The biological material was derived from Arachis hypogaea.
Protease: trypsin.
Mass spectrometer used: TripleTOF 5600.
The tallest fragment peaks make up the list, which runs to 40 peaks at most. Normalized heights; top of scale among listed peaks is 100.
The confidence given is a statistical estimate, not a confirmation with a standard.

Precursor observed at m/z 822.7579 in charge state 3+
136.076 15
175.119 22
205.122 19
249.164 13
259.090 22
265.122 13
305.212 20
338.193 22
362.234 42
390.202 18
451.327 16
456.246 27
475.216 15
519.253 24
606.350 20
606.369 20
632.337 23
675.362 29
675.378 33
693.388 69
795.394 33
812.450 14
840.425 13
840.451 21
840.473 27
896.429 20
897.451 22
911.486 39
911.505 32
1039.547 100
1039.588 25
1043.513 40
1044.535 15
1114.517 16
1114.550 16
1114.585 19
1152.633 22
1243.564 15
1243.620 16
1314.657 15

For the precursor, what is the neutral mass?
Neutral mass: 2465.252 Da; formula: (m/z − 1.00728) × 3.

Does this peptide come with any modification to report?
Yes, this peptide carries an iTRAQ 8-plex tag on the N-terminus.

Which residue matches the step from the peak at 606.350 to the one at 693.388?
The interval measures 87.038 and matches serine (S), residue mass 87.032.

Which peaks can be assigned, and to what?
y1 at 175.119 | y3 at 390.202 | y4 at 519.253 | y5 at 632.337 | y6 at 795.394 | y8 at 1043.513 | y9 at 1114.550 | y11 at 1314.657 | b1 at 362.234 | b3 at 606.350 | b4 at 693.388 | b5 at 840.451 | b6 at 911.486 | b7 at 1039.547 | b8 at 1152.633 | b4-H2O at 675.378 | Y immonium at 136.076 | whole tag at 305.212

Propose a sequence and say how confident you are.
[iTRAQ8plex]-GPFSFAQLAEAFTYLETNR
Match confidence: 99%

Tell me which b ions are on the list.
b1, b3, b4, b5, b6, b7 and b8.